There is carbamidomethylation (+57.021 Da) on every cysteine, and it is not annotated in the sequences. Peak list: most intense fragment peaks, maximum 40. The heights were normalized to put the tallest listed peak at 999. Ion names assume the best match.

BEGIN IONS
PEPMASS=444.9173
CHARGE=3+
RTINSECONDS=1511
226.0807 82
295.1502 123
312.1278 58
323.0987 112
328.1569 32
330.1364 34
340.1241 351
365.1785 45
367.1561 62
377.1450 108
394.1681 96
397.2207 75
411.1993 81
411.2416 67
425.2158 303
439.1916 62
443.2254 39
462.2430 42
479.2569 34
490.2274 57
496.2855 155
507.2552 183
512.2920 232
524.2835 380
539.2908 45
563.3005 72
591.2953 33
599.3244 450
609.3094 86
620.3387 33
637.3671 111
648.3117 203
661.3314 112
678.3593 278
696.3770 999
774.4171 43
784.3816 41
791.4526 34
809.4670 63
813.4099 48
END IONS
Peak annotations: 411.2416 = y3; 512.2920 = y4; 599.3244 = y5; 696.3770 = y6; 809.4670 = y7; 425.2158 = b4; 524.2835 = b5; 637.3671 = b6; 295.1502 = y2-NH3; 678.3593 = y6-H2O; 791.4526 = y7-H2O; 507.2552 = b5-NH3; 620.3387 = b6-NH3; 397.2207 = a4; 496.2855 = a5; 312.1278 = T[Dehydrated]NN internal; 411.1993 = T[Dehydrated]NNV internal
Peptide call: LT[Dehydrated]NNVLPSTVHR
Certainty: 0.85
Next best: none of these (0.15)
PTMs: dehydration on T2
Chemical formula: C58H97N19O17
Bonds covered: 6 of 11
Source protein: 2-oxoglutarate-dependent ethylene/succinate-forming enzyme (CCNA_00200, A0A0H3C4P2)
Protein positions: 237-248
Measured neutral mass: 1331.730 Da
Order taken from the database: L1-N4, V10-R12

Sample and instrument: Source species: Caulobacter vibrioides NA1000. Conditions of this sample: strain: NA1000; material: whole cells. Proteolytic enzyme: trypsin. Mass spectrometer: timsTOF Pro.